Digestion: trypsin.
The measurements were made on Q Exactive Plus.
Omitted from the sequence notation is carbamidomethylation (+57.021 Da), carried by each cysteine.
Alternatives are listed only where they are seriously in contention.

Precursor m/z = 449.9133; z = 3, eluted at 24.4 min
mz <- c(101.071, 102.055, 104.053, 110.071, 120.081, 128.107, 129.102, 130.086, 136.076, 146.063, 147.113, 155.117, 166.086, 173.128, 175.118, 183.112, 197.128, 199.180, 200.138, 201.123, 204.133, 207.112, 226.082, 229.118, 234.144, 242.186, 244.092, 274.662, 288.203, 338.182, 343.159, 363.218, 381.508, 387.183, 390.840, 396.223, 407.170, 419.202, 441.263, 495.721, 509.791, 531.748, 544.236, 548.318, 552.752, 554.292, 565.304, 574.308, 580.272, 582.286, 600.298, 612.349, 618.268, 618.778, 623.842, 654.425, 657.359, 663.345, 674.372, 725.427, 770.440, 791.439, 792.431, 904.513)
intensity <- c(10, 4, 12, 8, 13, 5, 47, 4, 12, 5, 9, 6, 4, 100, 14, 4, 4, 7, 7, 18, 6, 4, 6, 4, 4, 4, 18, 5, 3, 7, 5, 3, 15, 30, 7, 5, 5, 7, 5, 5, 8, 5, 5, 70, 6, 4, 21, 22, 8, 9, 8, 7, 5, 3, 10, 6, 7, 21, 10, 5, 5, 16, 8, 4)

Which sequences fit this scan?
{"TVENIKDPLYR": "very strong, 99%"}

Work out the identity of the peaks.
- 102.06: imm(E)
- 136.08: imm(Y)
- 173.13: a2
- 175.12: y1
- 183.11: b2-H2O
- 201.12: b2
- 226.08: internal-EN-H2O
- 229.12: internal-VE
- 242.19: internal-IK
- 244.09: internal-EN
- 274.66: y4++
- 338.18: y2
- 343.16: internal-VEN
- 396.22: y6++
- 509.79: y8++
- 548.32: y4
- 565.30: y9-H2O++
- 574.31: y9++
- 623.84: y10++
- 663.35: y5
- 791.44: y6